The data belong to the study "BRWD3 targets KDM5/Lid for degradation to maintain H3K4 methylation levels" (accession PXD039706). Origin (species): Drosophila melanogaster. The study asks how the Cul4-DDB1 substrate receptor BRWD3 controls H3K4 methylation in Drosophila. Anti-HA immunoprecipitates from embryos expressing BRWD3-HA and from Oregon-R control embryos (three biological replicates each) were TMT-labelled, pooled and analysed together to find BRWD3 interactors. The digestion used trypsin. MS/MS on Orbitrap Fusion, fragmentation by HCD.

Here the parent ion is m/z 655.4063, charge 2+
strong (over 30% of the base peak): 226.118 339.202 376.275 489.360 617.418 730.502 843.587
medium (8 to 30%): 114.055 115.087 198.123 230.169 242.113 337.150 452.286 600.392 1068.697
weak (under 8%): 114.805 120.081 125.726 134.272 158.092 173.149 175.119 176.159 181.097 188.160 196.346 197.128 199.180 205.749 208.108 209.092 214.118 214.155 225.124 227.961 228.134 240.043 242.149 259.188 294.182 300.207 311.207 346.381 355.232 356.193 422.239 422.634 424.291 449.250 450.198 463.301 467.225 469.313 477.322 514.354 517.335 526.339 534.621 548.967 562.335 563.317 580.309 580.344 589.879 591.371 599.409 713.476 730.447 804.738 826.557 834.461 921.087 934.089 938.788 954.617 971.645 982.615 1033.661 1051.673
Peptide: [Acetyl]-AQPQLLQIK[TMT6plex]
Probability: 99%
Mods: acetylation on the N-terminus and a TMT 6/10/11-plex tag on K9 | Elemental formula: C57[13C]4H105N14[15N]O16 | Precursor error: +0.9 ppm | Explained intensity: 78% | Source protein: PDZ and LIM domain protein Zasp (Zasp52, A1ZA47) | Residues: 2-10 | Species: Drosophila melanogaster | Precursor neutral mass: 1308.798 Da | Stretches of unproven order: none
Peak labels: b1 = 114.055 | int. QP-28 = 198.123 | a2 = 214.118 | int. QL-28 = 214.155 | int. QP = 226.118 | tag ion = 230.169 | b2 = 242.113 | int. QL = 242.149 | int. PQL = 339.202 | int. QLL = 355.232 | y1 = 376.275 | b4-17 = 450.198 | int. PQLL = 452.286 | b4 = 467.225 | y2 = 489.360 | y7-17(2+) = 526.339 | b5 = 580.309 | int. PQLLQ = 580.344 | y3-18 = 599.409 | y3-17 = 600.392 | y3 = 617.418 | y4-17 = 713.476 | y4 = 730.502 | y5-17 = 826.557 | y5 = 843.587 | y6-17 = 954.617 | y6 = 971.645 | y7-17 = 1051.673 | y7 = 1068.697